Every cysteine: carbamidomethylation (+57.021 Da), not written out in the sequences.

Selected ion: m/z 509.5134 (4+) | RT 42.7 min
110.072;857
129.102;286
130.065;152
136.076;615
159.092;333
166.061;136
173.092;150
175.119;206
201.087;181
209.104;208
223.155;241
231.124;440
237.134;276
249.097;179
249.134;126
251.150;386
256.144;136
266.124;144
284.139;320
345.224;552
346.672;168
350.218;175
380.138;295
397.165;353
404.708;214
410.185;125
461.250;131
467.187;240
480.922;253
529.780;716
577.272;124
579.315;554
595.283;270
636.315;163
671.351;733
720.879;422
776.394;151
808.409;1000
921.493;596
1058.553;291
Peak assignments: {"175.119": "y1 +R", "345.224": "y3 +GL", "671.351": "y5 +YY", "808.409": "y6 +H", "404.708": "y6^2+", "921.493": "y7 +L", "461.250": "y7^2+", "1058.553": "y8 +H", "529.780": "y8^2+", "579.315": "y9^2+ +V", "720.879": "y11^2+ +PW", "480.922": "y11^3+", "636.315": "y15^3+", "595.283": "b5", "346.672": "b6^2+ +P", "776.394": "y12-H2O^2+", "249.134": "b2-NH3", "577.272": "b5-H2O", "173.092": "int AE-CO", "201.087": "int AE", "209.104": "int HA", "223.155": "int HL-CO", "237.134": "int VH", "251.150": "int HL", "256.144": "int PW-CO", "284.139": "int PW", "350.218": "int VHL", "467.187": "int HAEE", "110.072": "imm(H)", "136.076": "imm(Y)", "159.092": "imm(W)"}
Hits:
  KHAEEPWVHLHYYGLR (prob. 99%)
PTMs: none; Theoretical neutral mass: 2034.0224 Da; Bonds covered: 10 of 15; Stretches of unproven order: H2-E5, G14-L15

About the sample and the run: The sample was sourced from Homo sapiens. The protease used was trypsin. Spectra were acquired by HCD fragmentation.